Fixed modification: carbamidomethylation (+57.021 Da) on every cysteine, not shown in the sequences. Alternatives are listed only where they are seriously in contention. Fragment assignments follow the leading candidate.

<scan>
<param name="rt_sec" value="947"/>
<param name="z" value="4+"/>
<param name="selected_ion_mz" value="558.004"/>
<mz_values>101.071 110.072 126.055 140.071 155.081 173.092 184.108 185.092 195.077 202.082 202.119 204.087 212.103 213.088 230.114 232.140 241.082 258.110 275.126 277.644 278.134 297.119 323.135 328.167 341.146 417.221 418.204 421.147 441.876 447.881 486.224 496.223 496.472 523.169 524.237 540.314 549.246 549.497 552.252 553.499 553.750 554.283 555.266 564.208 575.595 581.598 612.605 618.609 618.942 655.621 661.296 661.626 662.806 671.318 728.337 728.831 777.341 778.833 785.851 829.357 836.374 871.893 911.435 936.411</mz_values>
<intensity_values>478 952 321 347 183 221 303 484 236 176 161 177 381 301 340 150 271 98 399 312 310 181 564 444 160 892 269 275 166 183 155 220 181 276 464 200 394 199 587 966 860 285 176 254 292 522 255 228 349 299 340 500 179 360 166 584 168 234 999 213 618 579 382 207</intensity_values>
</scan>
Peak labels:
y2	232.140
y4	417.221
y5	554.283
y5^2	277.644
y6^2	328.167
y12^2	671.318
y12^3	447.881
y13^2	728.831
y13^3	486.224
y14^2	785.851
y14^3	524.237
y15^2	836.374
y16^2	871.893
y16^3	581.598
y17^2	936.411
b2	230.114
y12-17^2	662.806
y14-17^2	777.341
b2-18	212.103
b2-17	213.088
b3-17	341.146
b14-18^2	778.833
b15-18^2	829.357
a1	101.071
a2	202.119
prec-18^4	553.499
prec-17^4	553.750
int AT-18	155.081
int AT	173.092
int QE	258.110
imm. H	110.072
Best match: QTQEATNDQN[Deamidated]RGTETHGQGR
Confidence: possible, 60%
Alternatives: QTQEATNDQ[Deamidated]NRGTETHGQGR [unlikely, 30%]
The site of the modification is ambiguous.
From protein: Cornulin (CRNN, Q9UBG3)
Protein positions: 256-275

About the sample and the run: Sample source (organism): Homo sapiens. Digestion: trypsin. Method used for fragmentation: HCD.